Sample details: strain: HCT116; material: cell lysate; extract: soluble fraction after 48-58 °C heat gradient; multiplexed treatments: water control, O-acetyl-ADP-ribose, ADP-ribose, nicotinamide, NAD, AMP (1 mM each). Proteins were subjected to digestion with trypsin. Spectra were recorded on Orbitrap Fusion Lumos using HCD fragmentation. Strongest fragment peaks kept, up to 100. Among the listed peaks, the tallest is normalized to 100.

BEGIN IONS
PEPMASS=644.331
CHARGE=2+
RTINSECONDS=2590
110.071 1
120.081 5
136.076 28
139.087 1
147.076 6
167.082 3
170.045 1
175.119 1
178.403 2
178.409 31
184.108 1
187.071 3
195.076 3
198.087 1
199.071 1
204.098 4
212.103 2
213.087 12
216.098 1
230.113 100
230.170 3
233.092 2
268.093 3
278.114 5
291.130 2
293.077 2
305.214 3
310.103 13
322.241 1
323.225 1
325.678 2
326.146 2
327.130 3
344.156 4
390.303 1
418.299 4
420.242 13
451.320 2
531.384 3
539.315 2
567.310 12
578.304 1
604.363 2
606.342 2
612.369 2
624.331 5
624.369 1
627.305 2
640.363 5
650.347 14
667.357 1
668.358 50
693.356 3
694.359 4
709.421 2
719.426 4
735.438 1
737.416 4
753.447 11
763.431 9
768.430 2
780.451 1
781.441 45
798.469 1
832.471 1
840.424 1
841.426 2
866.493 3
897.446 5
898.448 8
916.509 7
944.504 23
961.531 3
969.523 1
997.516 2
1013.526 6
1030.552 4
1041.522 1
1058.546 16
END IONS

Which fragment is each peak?
y2 (230.113); y3 (344.156); b1 (420.242); b2 (567.310); b3 (668.358); b4 (781.441); b5 (944.504); b6 (1058.546); y2-H2O (212.103); y2-NH3 (213.087); y3-H2O (326.146); y3-NH3 (327.130); b3-H2O (650.347); b4-H2O (763.431); b6-NH3 (1041.522); a2 (539.315); a3 (640.363); a4 (753.447); a5 (916.509); a6 (1030.552); int. YN (278.114); imm(F) (120.081); imm(Y) (136.076); tag ion (305.214)

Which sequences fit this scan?
#1 (tmtpro)-DFTIYNPN (0.99)

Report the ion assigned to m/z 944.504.
At m/z 944.504 the ion is b5, which denotes the first 5 residues (DFTIY), charge 1+.